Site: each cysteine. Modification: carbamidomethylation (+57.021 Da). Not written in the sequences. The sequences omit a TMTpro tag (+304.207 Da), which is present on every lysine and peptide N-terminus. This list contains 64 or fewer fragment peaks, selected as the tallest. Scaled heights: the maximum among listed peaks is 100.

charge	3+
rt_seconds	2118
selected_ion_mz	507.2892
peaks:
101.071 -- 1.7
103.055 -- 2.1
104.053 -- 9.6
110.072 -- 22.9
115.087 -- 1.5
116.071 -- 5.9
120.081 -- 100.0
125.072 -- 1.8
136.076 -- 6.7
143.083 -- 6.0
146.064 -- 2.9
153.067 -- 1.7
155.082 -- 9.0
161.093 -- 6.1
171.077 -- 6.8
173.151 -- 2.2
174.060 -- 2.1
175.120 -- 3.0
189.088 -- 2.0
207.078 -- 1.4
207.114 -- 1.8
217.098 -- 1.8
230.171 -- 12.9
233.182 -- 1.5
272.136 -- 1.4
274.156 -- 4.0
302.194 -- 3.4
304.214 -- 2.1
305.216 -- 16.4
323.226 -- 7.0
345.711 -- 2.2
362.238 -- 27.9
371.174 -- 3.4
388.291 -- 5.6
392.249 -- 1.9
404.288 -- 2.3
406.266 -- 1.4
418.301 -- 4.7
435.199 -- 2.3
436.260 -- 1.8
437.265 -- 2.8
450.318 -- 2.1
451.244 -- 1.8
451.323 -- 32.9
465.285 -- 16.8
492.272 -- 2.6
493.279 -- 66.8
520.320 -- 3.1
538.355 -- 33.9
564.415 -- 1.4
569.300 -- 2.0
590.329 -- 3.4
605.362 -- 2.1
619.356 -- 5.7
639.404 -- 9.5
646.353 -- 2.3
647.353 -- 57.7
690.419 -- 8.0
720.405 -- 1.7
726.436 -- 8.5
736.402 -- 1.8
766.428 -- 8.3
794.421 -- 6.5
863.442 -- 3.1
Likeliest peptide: GMPGFSTSK
Certainty: secure
Mods: only the fixed ones
Calculated monoisotopic mass: 1518.8361 Da
Precursor mass error: +6.3 ppm
Matched intensity: 74%
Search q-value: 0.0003
Species: Mus musculus
Measured neutral mass: 1518.846 Da
Order taken from the database: none
Interpreted peaks: 104.053 immonium M; 120.081 immonium F; 155.082 PG internal; 161.093 ST-28 internal; 171.077 ST-18 internal; 189.088 ST internal; 305.216 whole tag; 362.238 b1; 451.323 y1; 465.285 a2; 493.279 b2; 538.355 y2; 590.329 b3; 619.356 a4; 639.404 y3; 647.353 b4; 726.436 y4; 766.428 a5; 794.421 b5; 863.442 b6-18

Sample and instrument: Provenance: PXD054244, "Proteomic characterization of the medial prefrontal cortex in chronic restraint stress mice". The sample was taken from Mus musculus. Sample details: material: medial prefrontal cortex. Digestion of the proteins employed trypsin. MS/MS acquired on Orbitrap Fusion Lumos.